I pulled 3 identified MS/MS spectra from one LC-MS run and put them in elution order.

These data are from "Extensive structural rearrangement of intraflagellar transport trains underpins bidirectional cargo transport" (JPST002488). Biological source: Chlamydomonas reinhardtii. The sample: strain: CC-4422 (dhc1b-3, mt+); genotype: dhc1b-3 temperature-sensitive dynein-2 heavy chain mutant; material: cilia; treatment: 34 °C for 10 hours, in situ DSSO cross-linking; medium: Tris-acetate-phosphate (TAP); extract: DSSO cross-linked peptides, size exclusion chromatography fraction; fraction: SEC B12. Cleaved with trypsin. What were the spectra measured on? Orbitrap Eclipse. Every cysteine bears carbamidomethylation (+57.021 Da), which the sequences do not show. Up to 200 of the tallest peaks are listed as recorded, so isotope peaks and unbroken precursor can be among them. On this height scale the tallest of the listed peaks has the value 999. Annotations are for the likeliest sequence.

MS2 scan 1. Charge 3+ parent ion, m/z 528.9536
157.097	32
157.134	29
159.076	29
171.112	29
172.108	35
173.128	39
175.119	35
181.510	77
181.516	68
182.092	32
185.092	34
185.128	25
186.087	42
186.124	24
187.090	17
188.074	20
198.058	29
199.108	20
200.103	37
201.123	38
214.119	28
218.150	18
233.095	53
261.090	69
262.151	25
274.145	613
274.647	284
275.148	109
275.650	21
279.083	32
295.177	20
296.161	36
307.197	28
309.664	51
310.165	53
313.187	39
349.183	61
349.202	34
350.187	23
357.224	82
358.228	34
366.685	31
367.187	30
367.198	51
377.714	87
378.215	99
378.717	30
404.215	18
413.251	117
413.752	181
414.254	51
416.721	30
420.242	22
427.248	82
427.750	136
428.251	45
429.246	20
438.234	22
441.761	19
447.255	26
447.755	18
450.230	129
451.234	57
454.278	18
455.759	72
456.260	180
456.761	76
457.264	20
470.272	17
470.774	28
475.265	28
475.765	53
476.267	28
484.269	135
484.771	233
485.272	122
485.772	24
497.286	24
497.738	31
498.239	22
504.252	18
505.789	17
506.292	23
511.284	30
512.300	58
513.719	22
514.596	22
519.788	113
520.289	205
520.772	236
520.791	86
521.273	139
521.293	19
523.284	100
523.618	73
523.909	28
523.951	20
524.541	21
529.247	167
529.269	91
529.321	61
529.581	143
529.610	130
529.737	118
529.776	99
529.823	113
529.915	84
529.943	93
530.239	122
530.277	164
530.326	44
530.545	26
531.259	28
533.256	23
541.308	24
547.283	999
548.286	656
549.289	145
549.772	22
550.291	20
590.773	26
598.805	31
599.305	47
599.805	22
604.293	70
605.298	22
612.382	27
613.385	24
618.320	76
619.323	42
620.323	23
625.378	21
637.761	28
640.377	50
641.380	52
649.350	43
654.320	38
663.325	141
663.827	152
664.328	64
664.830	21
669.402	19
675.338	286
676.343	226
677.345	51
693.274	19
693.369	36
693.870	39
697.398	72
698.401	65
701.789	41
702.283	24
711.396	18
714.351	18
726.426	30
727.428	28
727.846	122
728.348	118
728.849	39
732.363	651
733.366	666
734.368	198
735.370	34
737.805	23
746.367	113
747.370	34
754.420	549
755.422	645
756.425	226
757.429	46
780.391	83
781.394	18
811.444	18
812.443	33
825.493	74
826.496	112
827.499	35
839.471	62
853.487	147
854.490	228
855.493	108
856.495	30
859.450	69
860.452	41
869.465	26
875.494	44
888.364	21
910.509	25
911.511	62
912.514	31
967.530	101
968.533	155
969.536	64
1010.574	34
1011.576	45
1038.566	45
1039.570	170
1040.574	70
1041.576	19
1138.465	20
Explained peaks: 175.119 is y(1)+; 262.151 is y(2)+; 349.183 is y(3)+; 450.230 is y(4)+; 547.283 is y(5)+; 274.145 is y(5)++; 618.320 is y(6)+; 309.664 is y(6)++; 675.338 is y(7)+; 732.363 is y(8)+; 366.685 is y(8)++; 201.123 is b(2)+; 357.224 is b(3)+; 454.278 is b(4)+; 541.308 is b(5)+; 640.377 is b(6)+; 697.398 is b(7)+; 349.202 is b(7)++; 754.420 is b(8)+; 377.714 is b(8)++; 853.487 is b(9)+; 427.248 is b(9)++; 910.509 is b(10)+; 455.759 is b(10)++; 967.530 is b(11)+; 484.269 is b(11)++; 1038.566 is b(12)+; 519.788 is b(12)++; 714.351 is y(8)-H2O+; 475.265 is b(11)-H2O++; 173.128 is a(2)+; 612.382 is a(6)+; 669.402 is a(7)+; 726.426 is a(8)+; 825.493 is a(9)+; 1010.574 is a(12)+; 157.097 is internal VG; 171.112 is internal PT-CO; 185.092 is internal PS; 186.087 is internal GGA; 199.108 is internal PT; 214.119 is internal VGG; 313.187 is internal VGGV; 274.647 is y(5)++ M+1; 275.148 is y(5)++ M+2; 275.650 is y(5)++ M+3; 350.187 is y(3)+ M+1; 358.228 is b(3)+ M+1; 367.187 is y(8)++ M+1; 451.234 is y(4)+ M+1; 548.286 is y(5)+ M+1; 549.289 is y(5)+ M+2; 550.291 is y(5)+ M+3; 619.323 is y(6)+ M+1; 620.323 is y(6)+ M+2; 676.343 is y(7)+ M+1; 677.345 is y(7)+ M+2; 698.401 is b(7)+ M+1; 727.428 is a(8)+ M+1
First choice: TVRPSVGGVGGAPTSSR
Assignment confidence: 99%
Precursor mass error: +0.6 ppm
Organism: Chlamydomonas reinhardtii

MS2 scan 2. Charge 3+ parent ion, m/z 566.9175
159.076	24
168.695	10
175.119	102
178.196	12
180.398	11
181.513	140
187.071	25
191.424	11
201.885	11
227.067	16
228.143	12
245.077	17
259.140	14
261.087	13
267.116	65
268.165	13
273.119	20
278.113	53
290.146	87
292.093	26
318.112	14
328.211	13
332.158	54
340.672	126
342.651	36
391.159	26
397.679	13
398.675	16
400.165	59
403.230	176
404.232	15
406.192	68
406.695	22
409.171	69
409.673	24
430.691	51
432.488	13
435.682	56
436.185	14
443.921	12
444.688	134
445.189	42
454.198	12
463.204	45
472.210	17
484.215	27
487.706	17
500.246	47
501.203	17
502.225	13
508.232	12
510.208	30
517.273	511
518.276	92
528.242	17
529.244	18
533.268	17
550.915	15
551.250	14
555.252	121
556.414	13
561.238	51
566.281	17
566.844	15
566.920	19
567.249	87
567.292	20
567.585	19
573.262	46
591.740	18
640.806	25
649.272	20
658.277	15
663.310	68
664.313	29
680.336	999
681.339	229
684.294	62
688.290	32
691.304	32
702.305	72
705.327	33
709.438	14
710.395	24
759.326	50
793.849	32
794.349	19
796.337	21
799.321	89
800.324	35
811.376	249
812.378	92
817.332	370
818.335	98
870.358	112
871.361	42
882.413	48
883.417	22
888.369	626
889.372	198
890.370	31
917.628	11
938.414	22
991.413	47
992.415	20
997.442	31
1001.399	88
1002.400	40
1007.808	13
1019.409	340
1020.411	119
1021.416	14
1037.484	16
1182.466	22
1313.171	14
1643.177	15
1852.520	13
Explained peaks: 175.119 is y(1)+; 290.146 is y(2)+; 403.230 is y(3)+; 517.273 is y(4)+; 259.140 is y(4)++; 680.336 is y(5)+; 340.672 is y(5)++; 811.376 is y(6)+; 406.192 is y(6)++; 882.413 is y(7)+; 997.442 is y(8)+; 502.225 is b(4)+; 573.262 is b(5)+; 702.305 is b(6)+; 817.332 is b(7)+; 409.171 is b(7)++; 888.369 is b(8)+; 444.688 is b(8)++; 1019.409 is b(9)+; 510.208 is b(9)++; 1182.466 is b(10)+; 591.740 is b(10)++; 273.119 is y(2)-NH3+; 500.246 is y(4)-NH3+; 663.310 is y(5)-NH3+; 332.158 is y(5)-NH3++; 397.679 is y(6)-NH3++; 484.215 is b(4)-H2O+; 555.252 is b(5)-H2O+; 684.294 is b(6)-H2O+; 342.651 is b(6)-H2O++; 799.321 is b(7)-H2O+; 400.165 is b(7)-H2O++; 870.358 is b(8)-H2O+; 435.682 is b(8)-H2O++; 1001.399 is b(9)-H2O+; 501.203 is b(9)-H2O++; 991.413 is a(9)+; 561.238 is p-NH3+++; 566.920 is p+++; 159.076 is internal DA-CO; 187.071 is internal DA; 227.067 is internal ED-H2O; 245.077 is internal ED; 278.113 is internal YN; 318.112 is internal DAM; 404.232 is y(3)+ M+1; 406.695 is y(6)++ M+1; 409.673 is b(7)++ M+1; 436.185 is b(8)-H2O++ M+1; 445.189 is b(8)++ M+1; 518.276 is y(4)+ M+1; 664.313 is y(5)-NH3+ M+1; 681.339 is y(5)+ M+1; 800.324 is b(7)-H2O+ M+1; 812.378 is y(6)+ M+1; 818.335 is b(7)+ M+1; 871.361 is b(8)-H2O+ M+1; 883.417 is y(7)+ M+1; 889.372 is b(8)+ M+1; 890.370 is b(8)+ M+2; 992.415 is a(9)+ M+1; 1002.400 is b(9)-H2O+ M+1; 1020.411 is b(9)+ M+1; 1021.416 is b(9)+ M+2
First choice: ETRDAEDAMYNLDR
Assignment confidence: 99%
Precursor mass error: -0.5 ppm
Organism: Chlamydomonas reinhardtii

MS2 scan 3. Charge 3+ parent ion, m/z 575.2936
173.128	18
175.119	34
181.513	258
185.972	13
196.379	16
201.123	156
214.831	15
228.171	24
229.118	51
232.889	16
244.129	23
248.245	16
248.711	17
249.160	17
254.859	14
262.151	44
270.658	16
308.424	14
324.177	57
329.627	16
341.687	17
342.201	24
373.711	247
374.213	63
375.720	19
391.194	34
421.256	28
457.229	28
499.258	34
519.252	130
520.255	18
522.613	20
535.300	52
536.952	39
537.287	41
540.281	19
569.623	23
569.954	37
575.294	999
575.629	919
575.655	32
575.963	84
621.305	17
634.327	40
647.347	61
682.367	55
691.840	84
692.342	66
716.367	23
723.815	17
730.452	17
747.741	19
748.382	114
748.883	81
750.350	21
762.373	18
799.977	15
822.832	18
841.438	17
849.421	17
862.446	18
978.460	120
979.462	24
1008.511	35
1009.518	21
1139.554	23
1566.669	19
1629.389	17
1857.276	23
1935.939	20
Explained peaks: 175.119 is y(1)+; 262.151 is y(2)+; 391.194 is y(3)+; 519.252 is y(4)+; 647.347 is y(5)+; 324.177 is y(5)++; 373.711 is y(6)++; 1008.511 is y(8)+; 1139.554 is y(9)+; 634.327 is y(10)++; 691.840 is y(11)++; 748.382 is y(12)++; 499.258 is y(12)+++; 536.952 is y(13)+++; 229.118 is b(2)+; 342.201 is b(3)+; 457.229 is b(4)+; 716.367 is b(6)+; 978.460 is b(8)+; 201.123 is a(2)+; 569.623 is p-NH3+++; 575.294 is p+++; 228.171 is internal VK; 244.129 is internal DK; 374.213 is y(6)++ M+1; 520.255 is y(4)+ M+1; 537.287 is y(13)+++ M+1; 569.954 is p-NH3+++ M+1; 575.629 is p+++ M+1; 575.963 is p+++ M+2; 692.342 is y(11)++ M+1; 748.883 is y(12)++ M+1; 979.462 is b(8)+ M+1; 1009.518 is y(8)+ M+1
First choice: DLLDKMFDVKQESR
Assignment confidence: 99%
Precursor mass error: -1.2 ppm
Organism: Chlamydomonas reinhardtii